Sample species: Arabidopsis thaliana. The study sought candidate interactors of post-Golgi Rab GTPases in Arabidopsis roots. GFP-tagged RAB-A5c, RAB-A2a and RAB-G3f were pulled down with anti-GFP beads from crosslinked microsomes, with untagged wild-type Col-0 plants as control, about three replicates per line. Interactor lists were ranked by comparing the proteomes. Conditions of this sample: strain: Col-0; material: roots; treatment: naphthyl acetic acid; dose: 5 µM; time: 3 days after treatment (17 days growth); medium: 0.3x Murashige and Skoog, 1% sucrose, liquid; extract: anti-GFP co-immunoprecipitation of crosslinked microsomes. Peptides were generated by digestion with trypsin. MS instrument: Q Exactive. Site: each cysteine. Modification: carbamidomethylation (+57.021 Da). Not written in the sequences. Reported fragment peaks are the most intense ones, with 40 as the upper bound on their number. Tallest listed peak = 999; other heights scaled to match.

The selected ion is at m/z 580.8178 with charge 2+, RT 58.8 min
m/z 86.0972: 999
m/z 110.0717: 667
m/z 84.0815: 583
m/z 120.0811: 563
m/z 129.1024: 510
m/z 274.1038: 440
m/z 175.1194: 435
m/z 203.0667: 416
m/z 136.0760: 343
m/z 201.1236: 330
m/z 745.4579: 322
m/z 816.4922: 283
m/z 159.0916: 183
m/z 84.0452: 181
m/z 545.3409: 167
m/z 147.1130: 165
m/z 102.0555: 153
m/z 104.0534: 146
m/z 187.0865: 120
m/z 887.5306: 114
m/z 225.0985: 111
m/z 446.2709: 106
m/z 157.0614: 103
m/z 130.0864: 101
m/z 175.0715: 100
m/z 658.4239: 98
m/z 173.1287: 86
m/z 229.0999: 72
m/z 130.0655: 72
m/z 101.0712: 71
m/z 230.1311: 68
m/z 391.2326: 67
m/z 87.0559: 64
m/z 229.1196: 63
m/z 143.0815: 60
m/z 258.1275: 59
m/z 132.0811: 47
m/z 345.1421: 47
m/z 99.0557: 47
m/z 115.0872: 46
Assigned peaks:
175.1194,y1+ +R
446.2709,y4+ +SLA
545.3409,y5+ +V
658.4239,y6+ +L
745.4579,y7+ +S
816.4922,y8+ +A
887.5306,y9+ +A
203.0667,b2+ +SD
274.1038,b3+ +A
345.1421,b4+ +A
175.0715,a2+
115.0872,internal AA-CO
143.0815,internal AA
173.1287,internal SL-CO
201.1236,internal SL
86.0972,immonium L/I
Peptide call: SDAAASLVSLAR [99%]
Modifications: none | Theoretical neutral mass: 1159.6197 Da | Precursor mass error: +1.2 ppm | Neutral mass: 1159.621 Da